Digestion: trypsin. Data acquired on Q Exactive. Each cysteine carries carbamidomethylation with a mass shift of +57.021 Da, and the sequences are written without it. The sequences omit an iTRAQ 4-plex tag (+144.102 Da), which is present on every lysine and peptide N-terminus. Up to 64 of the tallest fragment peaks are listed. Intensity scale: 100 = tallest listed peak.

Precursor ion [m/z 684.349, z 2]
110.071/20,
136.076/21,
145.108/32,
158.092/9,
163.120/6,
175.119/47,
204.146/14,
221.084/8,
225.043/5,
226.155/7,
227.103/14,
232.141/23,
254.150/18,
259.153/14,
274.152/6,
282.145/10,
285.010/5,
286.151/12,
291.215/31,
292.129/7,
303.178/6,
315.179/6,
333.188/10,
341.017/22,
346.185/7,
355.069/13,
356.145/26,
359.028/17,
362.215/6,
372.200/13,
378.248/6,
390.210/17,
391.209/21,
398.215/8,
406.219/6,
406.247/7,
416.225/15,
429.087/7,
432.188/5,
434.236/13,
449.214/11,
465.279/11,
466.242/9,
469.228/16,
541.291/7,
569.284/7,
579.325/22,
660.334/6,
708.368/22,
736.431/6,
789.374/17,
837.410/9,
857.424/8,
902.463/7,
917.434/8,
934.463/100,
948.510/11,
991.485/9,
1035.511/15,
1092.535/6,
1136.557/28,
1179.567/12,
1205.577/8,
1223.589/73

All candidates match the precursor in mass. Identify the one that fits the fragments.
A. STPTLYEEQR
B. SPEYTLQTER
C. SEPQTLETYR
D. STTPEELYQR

Final answer: D, STTPEELYQR. Matching the b and y ions to the spectrum gives 7 for A, 3 for B, 3 for C and 15 for D.

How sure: 99%
Interpreted peaks: 136.076 = immonium Y | 145.108 = intact tag | 158.092 = y1-NH3 | 175.119 = y1 | 204.146 = a1 | 227.103 = internal PE | 232.141 = b1 | 286.151 = y2-NH3 | 292.129 = internal YQ | 303.178 = y2 | 315.179 = b2-H2O | 333.188 = b2 | 356.145 = internal PEE | 416.225 = b3-H2O | 434.236 = b3 | 449.214 = y3-NH3 | 466.242 = y3 | 469.228 = internal PEEL | 579.325 = y4 | 660.334 = b5 | 708.368 = y5 | 789.374 = b6 | 837.410 = y6 | 902.463 = b7 | 917.434 = y7-NH3 | 934.463 = y7 | 1035.511 = y8 | 1136.557 = y9